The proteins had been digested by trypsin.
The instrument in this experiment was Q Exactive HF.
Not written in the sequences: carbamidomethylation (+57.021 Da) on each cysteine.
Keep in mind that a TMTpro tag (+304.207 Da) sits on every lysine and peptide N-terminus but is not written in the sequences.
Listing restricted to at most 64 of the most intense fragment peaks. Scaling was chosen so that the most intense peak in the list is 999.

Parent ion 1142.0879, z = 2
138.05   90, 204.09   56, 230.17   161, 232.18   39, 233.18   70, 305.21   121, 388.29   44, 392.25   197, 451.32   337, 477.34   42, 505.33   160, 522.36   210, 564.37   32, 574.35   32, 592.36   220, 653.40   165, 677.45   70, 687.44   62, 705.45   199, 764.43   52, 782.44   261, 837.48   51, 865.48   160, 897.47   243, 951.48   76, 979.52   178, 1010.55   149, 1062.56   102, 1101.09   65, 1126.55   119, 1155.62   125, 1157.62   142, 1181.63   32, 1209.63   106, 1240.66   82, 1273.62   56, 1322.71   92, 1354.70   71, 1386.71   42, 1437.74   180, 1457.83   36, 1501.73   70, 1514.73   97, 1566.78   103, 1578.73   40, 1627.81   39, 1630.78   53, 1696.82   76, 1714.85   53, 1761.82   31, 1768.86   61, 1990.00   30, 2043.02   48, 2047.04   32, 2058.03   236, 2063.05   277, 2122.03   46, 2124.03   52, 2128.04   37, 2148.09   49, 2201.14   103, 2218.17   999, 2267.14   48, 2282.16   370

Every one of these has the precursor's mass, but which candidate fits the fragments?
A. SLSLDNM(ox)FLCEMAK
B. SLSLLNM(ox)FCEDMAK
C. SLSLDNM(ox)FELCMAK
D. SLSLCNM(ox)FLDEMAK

D, sequence SLSLCNM(ox)FLDEMAK.

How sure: very high, 99%
Matched peaks:
y1	451.32
y2	522.36
y3	653.40
y4	782.44
y5	897.47
y6	1010.55
y7	1157.62
y10	1578.73
b1	392.25
b2	505.33
b3	592.36
b4	705.45
b5	865.48
b6	979.52
b7	1126.55
b8	1273.62
b9	1386.71
b10	1501.73
b11	1630.78
b12	1761.82
y4-H2O	764.43
y8-CH4SO	1240.66
y9-CH4SO	1354.70
y10-CH4SO	1514.73
y11-CH4SO	1627.81
y12-CH4SO	1714.85
b3-H2O	574.35
b4-H2O	687.44
b7-CH4SO	1062.56
b8-CH4SO	1209.63
b9-CH4SO	1322.71
b10-CH4SO	1437.74
b11-CH4SO	1566.78
b13-CH4SO	1768.86
a2	477.34
a3	564.37
a4	677.45
a5	837.48
tag ion	305.21